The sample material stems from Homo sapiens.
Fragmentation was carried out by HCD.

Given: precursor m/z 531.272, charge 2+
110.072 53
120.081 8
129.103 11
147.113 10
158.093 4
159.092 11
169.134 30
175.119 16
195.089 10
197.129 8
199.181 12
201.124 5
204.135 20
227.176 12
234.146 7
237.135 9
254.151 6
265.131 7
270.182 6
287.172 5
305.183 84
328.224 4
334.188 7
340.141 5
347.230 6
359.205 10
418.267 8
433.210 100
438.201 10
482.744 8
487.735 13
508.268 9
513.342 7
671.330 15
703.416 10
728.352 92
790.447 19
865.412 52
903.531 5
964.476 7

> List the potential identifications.
  PVHGYWFR [0.99]

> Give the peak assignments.
175.119 [y_1 +R], 508.268 [y_3 +WF], 671.330 [y_4 +Y], 728.352 [y_5 +G], 865.412 [y_6 +H], 433.210 [y_6++], 964.476 [y_7 +V], 482.744 [y_7++], 197.129 [b_2 +PV], 334.188 [b_3 +H], 158.093 [y_1-NH3], 169.134 [a_2], 195.089 [int(HG)], 237.135 [int(VH)], 110.072 [imm(H)], 120.081 [imm(F)], 159.092 [imm(W)]

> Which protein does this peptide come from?
Myeloid cell surface antigen CD33 (CD33, P20138), residues 55 to 62 (not unique: other genes encoding it, 3).

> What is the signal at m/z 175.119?
At m/z 175.119: y_1, corresponding to the last residue (R), charge 1+.